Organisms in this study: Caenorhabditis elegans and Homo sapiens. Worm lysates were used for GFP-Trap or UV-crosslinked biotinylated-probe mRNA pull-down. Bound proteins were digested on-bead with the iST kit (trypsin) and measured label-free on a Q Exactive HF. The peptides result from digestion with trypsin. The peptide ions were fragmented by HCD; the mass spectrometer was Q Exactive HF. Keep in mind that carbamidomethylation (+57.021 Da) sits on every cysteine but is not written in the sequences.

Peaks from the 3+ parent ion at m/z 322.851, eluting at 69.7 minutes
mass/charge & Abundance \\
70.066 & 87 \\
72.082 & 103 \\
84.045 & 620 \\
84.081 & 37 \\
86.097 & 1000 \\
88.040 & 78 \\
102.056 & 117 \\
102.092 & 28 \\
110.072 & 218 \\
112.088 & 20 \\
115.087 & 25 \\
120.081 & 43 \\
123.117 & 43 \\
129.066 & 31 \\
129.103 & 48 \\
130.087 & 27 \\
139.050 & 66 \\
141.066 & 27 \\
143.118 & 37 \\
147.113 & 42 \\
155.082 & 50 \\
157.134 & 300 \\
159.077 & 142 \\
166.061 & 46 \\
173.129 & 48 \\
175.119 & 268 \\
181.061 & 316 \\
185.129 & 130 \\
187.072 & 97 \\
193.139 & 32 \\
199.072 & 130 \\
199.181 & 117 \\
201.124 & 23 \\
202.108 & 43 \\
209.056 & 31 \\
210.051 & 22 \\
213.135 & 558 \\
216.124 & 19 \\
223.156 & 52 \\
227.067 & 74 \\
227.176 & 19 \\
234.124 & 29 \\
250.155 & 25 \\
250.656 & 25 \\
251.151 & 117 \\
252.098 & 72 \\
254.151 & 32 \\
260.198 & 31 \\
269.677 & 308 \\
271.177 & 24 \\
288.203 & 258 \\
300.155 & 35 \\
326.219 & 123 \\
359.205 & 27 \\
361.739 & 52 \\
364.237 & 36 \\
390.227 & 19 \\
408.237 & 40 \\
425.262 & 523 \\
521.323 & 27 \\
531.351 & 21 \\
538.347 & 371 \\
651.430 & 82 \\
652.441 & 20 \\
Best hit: EDALLHLR
Chance of being right: 0.99
Mods: none; Elemental formula: C42H71N13O13; Calculated monoisotopic mass: 965.5294 Da; Matched intensity: 77%; Cleavages seen: 6 of 7; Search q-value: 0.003; Protein match: TPR_REGION domain-containing protein (rmd-2, Q8MQB5); Organism: Caenorhabditis elegans; Measured neutral mass: 965.531 Da; Residues whose order the peaks leave open: E1-D2
Interpreted peaks: 84.045 is immonium E-H2O; 86.097 is immonium L/I; 88.040 is immonium D; 102.056 is a1; 110.072 is immonium H; 112.088 is immonium R-NH3; 157.134 is AL-CO internal; 159.077 is DA-CO internal; 175.119 is y1; 185.129 is AL internal; 187.072 is DA internal; 199.181 is LL-CO internal; 213.135 is y3 2+; 223.156 is LH-CO internal; 227.067 is b2-H2O; 227.176 is LL internal; 251.151 is LH internal; 269.677 is y4 2+; 271.177 is y2-NH3; 288.203 is y2; 300.155 is DAL internal; 326.219 is y5 2+; 361.739 is y6 2+; 364.237 is LLH internal; 408.237 is y3-NH3; 425.262 is y3; 521.323 is y4-NH3; 538.347 is y4; 651.430 is y5